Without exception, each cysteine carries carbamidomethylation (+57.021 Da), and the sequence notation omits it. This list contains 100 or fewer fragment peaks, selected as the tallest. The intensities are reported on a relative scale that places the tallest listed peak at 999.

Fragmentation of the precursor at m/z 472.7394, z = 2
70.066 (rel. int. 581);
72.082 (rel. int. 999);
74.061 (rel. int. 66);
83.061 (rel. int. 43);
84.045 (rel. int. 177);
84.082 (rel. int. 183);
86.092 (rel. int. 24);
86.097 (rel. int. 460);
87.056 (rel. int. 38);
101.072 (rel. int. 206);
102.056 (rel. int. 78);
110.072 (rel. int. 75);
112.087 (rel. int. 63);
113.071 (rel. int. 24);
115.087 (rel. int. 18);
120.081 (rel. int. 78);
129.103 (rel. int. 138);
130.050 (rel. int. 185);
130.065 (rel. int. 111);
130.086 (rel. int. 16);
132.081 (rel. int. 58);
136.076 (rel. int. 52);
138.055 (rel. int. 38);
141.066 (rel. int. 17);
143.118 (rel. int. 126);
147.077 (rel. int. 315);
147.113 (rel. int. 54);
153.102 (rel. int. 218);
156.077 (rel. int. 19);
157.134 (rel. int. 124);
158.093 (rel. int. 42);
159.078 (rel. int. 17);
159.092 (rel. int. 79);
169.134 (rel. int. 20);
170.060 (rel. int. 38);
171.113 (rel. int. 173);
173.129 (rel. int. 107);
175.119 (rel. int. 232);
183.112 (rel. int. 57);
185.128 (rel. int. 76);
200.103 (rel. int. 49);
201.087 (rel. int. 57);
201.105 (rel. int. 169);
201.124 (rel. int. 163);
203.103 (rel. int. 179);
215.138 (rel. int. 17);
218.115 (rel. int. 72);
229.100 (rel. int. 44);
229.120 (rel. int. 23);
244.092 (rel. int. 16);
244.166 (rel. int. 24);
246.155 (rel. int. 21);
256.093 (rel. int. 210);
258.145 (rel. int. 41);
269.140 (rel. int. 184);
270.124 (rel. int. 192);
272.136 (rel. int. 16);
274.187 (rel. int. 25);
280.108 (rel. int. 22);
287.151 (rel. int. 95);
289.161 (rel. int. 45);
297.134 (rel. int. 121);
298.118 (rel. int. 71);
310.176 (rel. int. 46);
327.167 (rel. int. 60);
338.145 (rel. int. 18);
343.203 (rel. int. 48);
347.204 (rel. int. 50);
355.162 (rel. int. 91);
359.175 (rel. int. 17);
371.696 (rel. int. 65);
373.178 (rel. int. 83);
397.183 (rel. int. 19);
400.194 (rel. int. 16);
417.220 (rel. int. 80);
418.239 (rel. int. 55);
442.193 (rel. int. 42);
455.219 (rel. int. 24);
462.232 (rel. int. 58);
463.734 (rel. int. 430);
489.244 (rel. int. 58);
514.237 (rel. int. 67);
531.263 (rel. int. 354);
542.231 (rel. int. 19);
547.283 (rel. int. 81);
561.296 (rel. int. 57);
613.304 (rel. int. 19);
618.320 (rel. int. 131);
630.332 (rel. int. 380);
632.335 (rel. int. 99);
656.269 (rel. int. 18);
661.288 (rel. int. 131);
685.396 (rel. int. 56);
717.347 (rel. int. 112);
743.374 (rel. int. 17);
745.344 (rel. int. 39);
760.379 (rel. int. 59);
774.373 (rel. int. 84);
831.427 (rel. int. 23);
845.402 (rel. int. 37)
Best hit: QWVNQNR - very strong
Modified residues: none
Elemental formula: C40H61N15O12
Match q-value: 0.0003
Taxon: Myxococcus xanthus
Order taken from the database: Q1-W2
Fragment assignments: 175.119 y1 | 289.161 y2 | 417.220 y3 | 531.263 y4 | 630.332 y5 | 158.093 y1-NH3 | 272.136 y2-NH3 | 400.194 y3-NH3 | 514.237 y4-NH3 | 613.304 y5-NH3 | 297.134 b2-H2O | 298.118 b2-NH3 | 397.183 b3-NH3 | 101.072 a1 | 287.151 a2 | 463.734 precursor-H2O^2 | 72.082 Imm-V | 84.045 Imm-Q-NH3 | 87.056 Imm-N | 112.087 Imm-R-NH3 | 159.092 Imm-W
Apparently also in the isolation window: EVVAEATAR, 2+, precursor 473.25. Ions: 229.120 b2 | 246.155 y2 | 347.204 y3 | 418.239 y4 | 547.283 y5 | 618.320 y6

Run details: Biological source: Myxococcus xanthus DK 1622. Recorded for this sample: strain: DK1622 derivative. Proteins were subjected to digestion with trypsin. Instrument used: Q Exactive.